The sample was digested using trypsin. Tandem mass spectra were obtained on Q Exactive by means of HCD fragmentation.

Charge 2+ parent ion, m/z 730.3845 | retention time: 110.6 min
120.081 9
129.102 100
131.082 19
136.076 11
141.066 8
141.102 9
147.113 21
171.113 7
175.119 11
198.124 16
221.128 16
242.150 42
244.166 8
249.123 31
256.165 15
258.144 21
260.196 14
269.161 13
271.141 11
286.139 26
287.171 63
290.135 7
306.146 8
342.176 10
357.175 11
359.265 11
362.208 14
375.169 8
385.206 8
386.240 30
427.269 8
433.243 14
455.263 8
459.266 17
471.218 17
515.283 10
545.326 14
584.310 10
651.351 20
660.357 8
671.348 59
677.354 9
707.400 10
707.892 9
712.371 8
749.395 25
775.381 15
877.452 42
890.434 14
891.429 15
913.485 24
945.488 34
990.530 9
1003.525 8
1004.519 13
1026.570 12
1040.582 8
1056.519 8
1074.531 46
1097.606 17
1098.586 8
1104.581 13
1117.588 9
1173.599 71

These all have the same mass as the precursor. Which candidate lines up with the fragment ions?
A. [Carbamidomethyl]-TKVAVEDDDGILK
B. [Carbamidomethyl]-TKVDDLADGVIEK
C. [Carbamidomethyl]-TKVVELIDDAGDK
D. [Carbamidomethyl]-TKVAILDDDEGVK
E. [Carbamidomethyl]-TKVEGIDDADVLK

Option: E; peptide: [Carbamidomethyl]-TKVEGIDDADVLK.

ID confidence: strong
Annotation:
147.11	y_1
260.20	y_2
359.27	y_3
545.33	y_5
660.36	y_6
775.38	y_7
945.49	y_9
1074.53	y_10
1173.60	y_11
651.35	y_12^2
287.17	b_2
386.24	b_3
515.28	b_4
129.10	y_1-H2O
1056.52	y_10-H2O
269.16	b_2-H2O
131.08	a_1
286.14	internal-VEG